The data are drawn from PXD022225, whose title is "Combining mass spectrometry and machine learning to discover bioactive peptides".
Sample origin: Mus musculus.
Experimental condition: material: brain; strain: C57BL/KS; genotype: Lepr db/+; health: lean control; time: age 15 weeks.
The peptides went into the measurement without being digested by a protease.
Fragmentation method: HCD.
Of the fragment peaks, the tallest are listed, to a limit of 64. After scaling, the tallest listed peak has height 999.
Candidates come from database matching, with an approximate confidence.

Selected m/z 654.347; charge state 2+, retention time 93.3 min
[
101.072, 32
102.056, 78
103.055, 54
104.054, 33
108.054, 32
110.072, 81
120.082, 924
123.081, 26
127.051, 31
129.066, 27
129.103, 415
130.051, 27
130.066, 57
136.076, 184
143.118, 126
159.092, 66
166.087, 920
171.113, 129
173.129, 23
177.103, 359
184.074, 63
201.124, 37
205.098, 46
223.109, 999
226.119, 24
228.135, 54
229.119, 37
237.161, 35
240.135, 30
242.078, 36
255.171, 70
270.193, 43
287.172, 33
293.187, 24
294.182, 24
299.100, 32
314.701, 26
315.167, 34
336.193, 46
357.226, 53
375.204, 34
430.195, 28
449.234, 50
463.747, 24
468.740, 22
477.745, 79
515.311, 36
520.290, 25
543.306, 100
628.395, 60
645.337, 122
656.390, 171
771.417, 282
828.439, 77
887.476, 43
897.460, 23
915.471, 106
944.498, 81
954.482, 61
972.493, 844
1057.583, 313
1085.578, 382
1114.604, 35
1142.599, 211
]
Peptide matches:
  RLSWLDGSGLGF (confident)
Bond coverage: 10 of 11
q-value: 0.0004
Residues the ladder does not order: R1-L2
Annotated peaks:
[
101.072, 32 "none"
102.056, 78 "none"
103.055, 54 "none"
104.054, 33 "none"
108.054, 32 "none"
110.072, 81 "none"
120.082, 924 "immonium F"
123.081, 26 "none"
127.051, 31 "none"
129.066, 27 "none"
129.103, 415 "none"
130.051, 27 "none"
130.066, 57 "none"
136.076, 184 "none"
143.118, 126 "int GL-CO"
159.092, 66 "immonium W"
166.087, 920 "y1+"
171.113, 129 "int GL"
173.129, 23 "int LS-CO"
177.103, 359 "none"
184.074, 63 "none"
201.124, 37 "int LS"
205.098, 46 "y2-H2O+"
223.109, 999 "y2+"
226.119, 24 "none"
228.135, 54 "int GLG"
229.119, 37 "int LD"
237.161, 35 "none"
240.135, 30 "none"
242.078, 36 "none"
255.171, 70 "none"
270.193, 43 "b2+"
287.172, 33 "none"
293.187, 24 "none"
294.182, 24 "none"
299.100, 32 "none"
314.701, 26 "none"
315.167, 34 "int GSGL"
336.193, 46 "y3+"
357.226, 53 "b3+"
375.204, 34 "y4-H2O+"
430.195, 28 "none"
449.234, 50 "b8-H2O++"
463.747, 24 "none"
468.740, 22 "none"
477.745, 79 "b9-H2O++"
515.311, 36 "a4+"
520.290, 25 "none"
543.306, 100 "b4+"
628.395, 60 "a5+"
645.337, 122 "prec-H2O++"
656.390, 171 "b5+"
771.417, 282 "b6+"
828.439, 77 "b7+"
887.476, 43 "a8+"
897.460, 23 "b8-H2O+"
915.471, 106 "b8+"
944.498, 81 "a9+"
954.482, 61 "b9-H2O+"
972.493, 844 "b9+"
1057.583, 313 "a10+"
1085.578, 382 "b10+"
1114.604, 35 "a11+"
1142.599, 211 "b11+"
]